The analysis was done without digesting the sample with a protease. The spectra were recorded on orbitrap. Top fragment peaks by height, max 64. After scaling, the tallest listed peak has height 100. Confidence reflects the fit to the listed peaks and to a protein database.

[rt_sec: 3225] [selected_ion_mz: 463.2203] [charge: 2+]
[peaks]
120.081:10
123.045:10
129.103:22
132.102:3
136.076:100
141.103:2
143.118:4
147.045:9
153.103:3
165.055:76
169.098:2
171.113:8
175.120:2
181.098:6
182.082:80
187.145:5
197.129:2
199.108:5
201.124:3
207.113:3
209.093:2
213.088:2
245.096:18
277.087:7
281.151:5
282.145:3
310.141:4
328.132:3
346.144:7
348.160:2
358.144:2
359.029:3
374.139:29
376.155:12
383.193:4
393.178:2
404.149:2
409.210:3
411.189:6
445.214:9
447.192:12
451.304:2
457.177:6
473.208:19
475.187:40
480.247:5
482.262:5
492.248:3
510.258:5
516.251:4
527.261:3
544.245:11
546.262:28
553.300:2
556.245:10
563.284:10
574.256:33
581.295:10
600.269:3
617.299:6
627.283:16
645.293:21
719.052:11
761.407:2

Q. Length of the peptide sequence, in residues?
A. Length: 8 residues.

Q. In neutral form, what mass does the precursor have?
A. Applying (m/z − 1.00728) × 2 yields 924.426 Da.

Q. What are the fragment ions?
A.
mz,ion
182.082,y1
281.151,y2
199.108,b2
346.144,b3
475.187,b4
574.256,b5
645.293,b6
181.098,b2-H2O
282.145,b3-CH4SO
328.132,b3-H2O
411.189,b4-CH4SO
457.177,b4-H2O
510.258,b5-CH4SO
556.245,b5-H2O
581.295,b6-CH4SO
627.283,b6-H2O
171.113,a2
447.192,a4
546.262,a5
617.299,a6
245.096,internal-PM(ox)
277.087,internal-M(ox)E
358.144,internal-M(ox)EV-H2O
374.139,internal-PM(ox)E
376.155,internal-M(ox)EV
473.208,internal-PM(ox)EV
544.245,internal-PM(ox)EVA
136.076,imm Y

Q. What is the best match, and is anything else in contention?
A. TPM(ox)EVAVY
Probability: 99%

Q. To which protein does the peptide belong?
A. TSC22 domain family protein 3 (TSC22D3, Q99576), residues 8 to 15.